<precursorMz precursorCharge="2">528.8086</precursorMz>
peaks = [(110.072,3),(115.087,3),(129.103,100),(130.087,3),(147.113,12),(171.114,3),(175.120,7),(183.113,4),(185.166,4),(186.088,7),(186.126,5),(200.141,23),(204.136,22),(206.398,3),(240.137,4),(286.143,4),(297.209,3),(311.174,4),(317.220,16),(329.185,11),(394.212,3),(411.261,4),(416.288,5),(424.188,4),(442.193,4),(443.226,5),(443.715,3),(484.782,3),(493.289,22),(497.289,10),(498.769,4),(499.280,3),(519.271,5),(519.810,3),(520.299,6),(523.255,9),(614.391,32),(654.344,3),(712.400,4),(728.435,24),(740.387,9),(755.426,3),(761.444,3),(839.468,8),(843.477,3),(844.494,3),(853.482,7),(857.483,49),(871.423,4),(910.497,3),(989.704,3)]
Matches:
  AKENPTVLGK	99%
Explained intensity: 81%
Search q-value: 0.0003
Source protein: Branched-chain amino acid ABC transporter substrate-binding protein (C3Y92_17500, A0A4P6HNV8)
Precursor neutral mass: 1055.603 Da
Order not shown by the fragments: P5-T6
Peak identities: y1-H2O 129.103, y1-NH3 130.087, y1 147.113, internal LG 171.114, b2-NH3 183.113, y2-H2O 186.126, b2 200.141, y2 204.136, b3-H2O 311.174, y3 317.220, b3 329.185, internal PTVL 411.261, y4 416.288, internal ENPT 442.193, b4 443.226, y9-NH3++ 484.782, y9++ 493.289, precursor-H2O++ 519.810, precursor-NH3++ 520.299, b5-NH3 523.255, y6 614.391, a7 712.400, y7 728.435, b7 740.387, y8-H2O 839.468, b8 853.482, y8 857.483, b9 910.497

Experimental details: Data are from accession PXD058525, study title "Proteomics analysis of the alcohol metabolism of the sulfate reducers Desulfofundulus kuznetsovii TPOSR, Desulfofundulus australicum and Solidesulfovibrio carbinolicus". The digest was prepared with trypsin. The spectra come from Orbitrap Exploris 480, and fragmentation was by HCD.